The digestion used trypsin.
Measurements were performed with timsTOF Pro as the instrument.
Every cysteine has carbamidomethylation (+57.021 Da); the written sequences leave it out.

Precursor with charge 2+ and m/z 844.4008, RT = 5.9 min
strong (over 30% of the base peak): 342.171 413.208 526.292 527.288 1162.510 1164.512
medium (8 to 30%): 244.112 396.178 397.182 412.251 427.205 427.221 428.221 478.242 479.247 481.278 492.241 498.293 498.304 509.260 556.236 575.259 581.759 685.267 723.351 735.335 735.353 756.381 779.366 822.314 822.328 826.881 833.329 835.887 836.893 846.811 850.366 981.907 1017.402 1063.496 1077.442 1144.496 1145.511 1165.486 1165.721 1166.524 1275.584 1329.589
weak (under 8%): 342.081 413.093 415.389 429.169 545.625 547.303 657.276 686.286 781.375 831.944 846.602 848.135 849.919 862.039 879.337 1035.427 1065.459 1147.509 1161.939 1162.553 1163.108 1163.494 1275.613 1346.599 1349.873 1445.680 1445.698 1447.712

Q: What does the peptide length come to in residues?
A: 15 residues in total.

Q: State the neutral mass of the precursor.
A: The neutral mass is 1686.787 Da, from (m/z − 1.00728) × 2.

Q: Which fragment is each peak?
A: 342.171 -> b3 | 412.251 -> int QVAI | 413.208 -> b4 | 478.242 -> y4 | 526.292 -> b5 | 581.759 -> y10²⁺ | 685.267 -> int PSQDQE | 723.351 -> y13²⁺ | 735.353 -> y6 | 835.887 -> precursor-NH3²⁺ | 850.366 -> y7 | 1063.496 -> b10-H2O | 1065.459 -> y9 | 1144.496 -> y10-H2O | 1162.510 -> y10 | 1275.584 -> y11 | 1329.589 -> b12-H2O | 1445.698 -> y13

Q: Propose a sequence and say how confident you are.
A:
* NQVAIPSQDQEHGHK (0.99)

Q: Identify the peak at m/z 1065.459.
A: The peak at m/z 1065.459 is y9: the last 9 residues (SQDQEHGHK), charge 1+.

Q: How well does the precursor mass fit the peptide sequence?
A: That is an error of -12.0 ppm, since the calculated m/z is 844.4110.

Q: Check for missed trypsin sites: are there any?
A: No missed sites.